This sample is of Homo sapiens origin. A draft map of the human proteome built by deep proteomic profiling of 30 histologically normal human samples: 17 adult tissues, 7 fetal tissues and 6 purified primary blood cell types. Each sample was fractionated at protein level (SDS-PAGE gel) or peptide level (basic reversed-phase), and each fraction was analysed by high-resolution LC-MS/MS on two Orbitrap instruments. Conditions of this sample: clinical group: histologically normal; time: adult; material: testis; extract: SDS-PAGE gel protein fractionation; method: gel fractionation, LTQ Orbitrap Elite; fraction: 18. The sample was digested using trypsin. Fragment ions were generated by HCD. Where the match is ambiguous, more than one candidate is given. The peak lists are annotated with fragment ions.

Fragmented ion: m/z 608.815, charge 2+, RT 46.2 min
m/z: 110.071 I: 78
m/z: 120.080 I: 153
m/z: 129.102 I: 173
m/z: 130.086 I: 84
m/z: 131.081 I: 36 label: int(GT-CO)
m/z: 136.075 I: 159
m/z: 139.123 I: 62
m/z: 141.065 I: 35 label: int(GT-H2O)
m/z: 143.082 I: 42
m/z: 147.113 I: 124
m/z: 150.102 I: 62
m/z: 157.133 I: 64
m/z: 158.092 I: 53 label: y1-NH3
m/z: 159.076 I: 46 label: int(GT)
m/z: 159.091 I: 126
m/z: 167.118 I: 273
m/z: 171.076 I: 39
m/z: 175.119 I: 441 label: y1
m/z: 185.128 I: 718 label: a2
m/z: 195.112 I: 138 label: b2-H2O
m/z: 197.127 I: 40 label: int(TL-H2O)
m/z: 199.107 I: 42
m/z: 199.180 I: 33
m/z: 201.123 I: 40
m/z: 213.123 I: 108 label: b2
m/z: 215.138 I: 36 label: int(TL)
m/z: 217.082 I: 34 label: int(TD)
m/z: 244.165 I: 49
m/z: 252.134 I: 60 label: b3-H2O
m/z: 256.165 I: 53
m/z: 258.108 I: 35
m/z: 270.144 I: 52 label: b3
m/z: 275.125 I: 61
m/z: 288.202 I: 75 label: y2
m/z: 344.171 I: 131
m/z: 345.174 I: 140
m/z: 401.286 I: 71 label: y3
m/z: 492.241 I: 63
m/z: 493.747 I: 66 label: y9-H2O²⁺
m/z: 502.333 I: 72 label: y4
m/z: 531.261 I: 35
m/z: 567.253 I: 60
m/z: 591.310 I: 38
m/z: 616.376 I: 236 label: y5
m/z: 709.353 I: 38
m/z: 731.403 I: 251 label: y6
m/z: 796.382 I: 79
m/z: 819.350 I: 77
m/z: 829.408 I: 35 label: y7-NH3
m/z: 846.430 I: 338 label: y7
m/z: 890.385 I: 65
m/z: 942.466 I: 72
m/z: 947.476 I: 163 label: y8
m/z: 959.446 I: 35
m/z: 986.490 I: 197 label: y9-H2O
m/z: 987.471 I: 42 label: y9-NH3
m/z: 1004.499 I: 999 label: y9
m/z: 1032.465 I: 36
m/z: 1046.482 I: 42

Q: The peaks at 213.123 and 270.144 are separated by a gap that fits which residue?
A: Measured gap 57.021 versus residue mass 57.021: a match to glycine (G).

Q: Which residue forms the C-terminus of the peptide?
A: R, that is, arginine.

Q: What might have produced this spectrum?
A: [Acetyl]-GLGTDDNTLIR
Estimated probability: 99%
Alternatives: none found

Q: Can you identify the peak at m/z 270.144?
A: m/z 270.144 is labelled b3, which refers to the first 3 residues (GLG), charge 1+.

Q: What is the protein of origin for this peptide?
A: Annexin A4 (ANXA4, P09525), residues 260 to 270.

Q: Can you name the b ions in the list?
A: b2 and b3.

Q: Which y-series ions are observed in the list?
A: y1, y2, y3, y4, y5, y6, y7, y8 and y9.